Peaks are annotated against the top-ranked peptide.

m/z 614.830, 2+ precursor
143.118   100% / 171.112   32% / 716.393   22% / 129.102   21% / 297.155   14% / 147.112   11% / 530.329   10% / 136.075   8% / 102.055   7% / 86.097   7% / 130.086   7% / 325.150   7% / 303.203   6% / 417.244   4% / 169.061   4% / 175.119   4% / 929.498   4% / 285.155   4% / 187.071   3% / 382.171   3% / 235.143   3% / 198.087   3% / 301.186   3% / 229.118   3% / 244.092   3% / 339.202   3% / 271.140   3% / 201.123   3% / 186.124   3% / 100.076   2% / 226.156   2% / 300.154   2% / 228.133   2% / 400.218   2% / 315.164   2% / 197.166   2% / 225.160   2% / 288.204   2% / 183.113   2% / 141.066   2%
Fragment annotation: 147.112 y1 | 303.203 y3 | 417.244 y4 | 530.329 y5 | 716.393 y7 | 929.498 y10 | 171.112 b2 | 300.154 b3 | 129.102 y1-H2O | 130.086 y1-NH3 | 400.218 y4-NH3 | 143.118 a2 | 169.061 int. EG-H2O | 187.071 int. EG | 201.123 int. VE-CO | 228.133 int. LN | 229.118 int. VE | 244.092 int. EGG | 271.140 int. NGV | 285.155 int. LNG | 86.097 Imm-L/I | 102.055 Imm-E
ID: AVEGGVGELNGVK (confident)
PTMs: none
Theoretical neutral mass: 1227.6459 Da
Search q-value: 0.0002
Source protein: Copper chaperone CopZ (copZ, A0A0B6APL9)
Residues: 19-31
Taxon: Priestia megaterium
Precursor neutral mass: 1227.645 Da
Order taken from the database: A1-V2, G4-V6, G7-E8, G11-V12

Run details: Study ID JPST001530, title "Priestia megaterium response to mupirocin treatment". Species of origin: Priestia megaterium NBRC 15308 = ATCC 14581. Recorded for this sample: strain: NBRC 15308 (ATCC 14581). Digestion protease: trypsin. Acquired on Q Exactive.